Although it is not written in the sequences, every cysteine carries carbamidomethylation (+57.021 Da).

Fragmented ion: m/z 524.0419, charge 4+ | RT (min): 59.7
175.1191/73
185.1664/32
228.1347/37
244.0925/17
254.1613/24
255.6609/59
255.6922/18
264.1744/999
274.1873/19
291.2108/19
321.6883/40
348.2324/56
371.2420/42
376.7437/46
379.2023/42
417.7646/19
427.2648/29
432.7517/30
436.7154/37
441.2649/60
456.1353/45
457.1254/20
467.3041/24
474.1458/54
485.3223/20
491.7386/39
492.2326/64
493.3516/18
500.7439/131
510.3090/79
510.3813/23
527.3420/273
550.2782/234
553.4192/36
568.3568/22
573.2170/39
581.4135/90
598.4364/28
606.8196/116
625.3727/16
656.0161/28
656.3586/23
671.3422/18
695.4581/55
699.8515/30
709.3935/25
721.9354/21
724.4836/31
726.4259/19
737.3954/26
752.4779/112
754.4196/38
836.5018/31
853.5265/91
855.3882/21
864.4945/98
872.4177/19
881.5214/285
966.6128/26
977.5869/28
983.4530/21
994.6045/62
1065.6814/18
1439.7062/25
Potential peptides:
* (+28.03)-VRILANGEIVQDDDPRVR	probable
PTMs: dimethylation on the N-terminus
Molecular formula: C89H153N29O29
Calculated monoisotopic mass: 2092.1389 Da
Precursor mass error: -0.2 ppm
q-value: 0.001
Precursor neutral mass: 2092.138 Da
Peak identities: 175.1191 y1, 228.1347 internal VQ, 244.0925 internal QD, 254.1613 internal PR, 255.6609 y4-NH3^2, 255.6922 b4^2, 264.1744 y4^2, 274.1873 y2, 291.2108 b5^2, 321.6883 y5^2, 348.2324 b6^2, 376.7437 b7^2, 379.2023 y6^2, 432.7517 b8-NH3^2, 436.7154 y7^2, 441.2649 b8^2, 474.1458 internal QDDD, 491.7386 y8-H2O^2, 492.2326 y8-NH3^2, 493.3516 b4-NH3, 500.7439 y8^2, 510.3813 b4, 527.3420 y4, 550.2782 y9^2, 553.4192 a5, 581.4135 b5, 606.8196 y10^2, 656.0161 y17^3, 671.3422 y11^2, 695.4581 b6, 699.8515 y12^2, 724.4836 a7, 752.4779 b7, 853.5265 a8, 855.3882 y7-NH3, 864.4945 b8-NH3, 872.4177 y7, 881.5214 b8, 966.6128 a9, 977.5869 b9-NH3, 983.4530 y8-NH3, 994.6045 b9

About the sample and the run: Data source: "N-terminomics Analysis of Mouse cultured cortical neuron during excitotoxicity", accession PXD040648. The origin of the sample is Mus musculus. Experimental condition: strain: C57BL/6; material: primary cortical neurons (embryonic, 7 days in vitro); medium: neurobasal medium with B27; extract: N-terminal peptide enrichment (TAILS); fraction: fraction 2. Cleaved with trypsin. Measured on LTQ Orbitrap (HCD).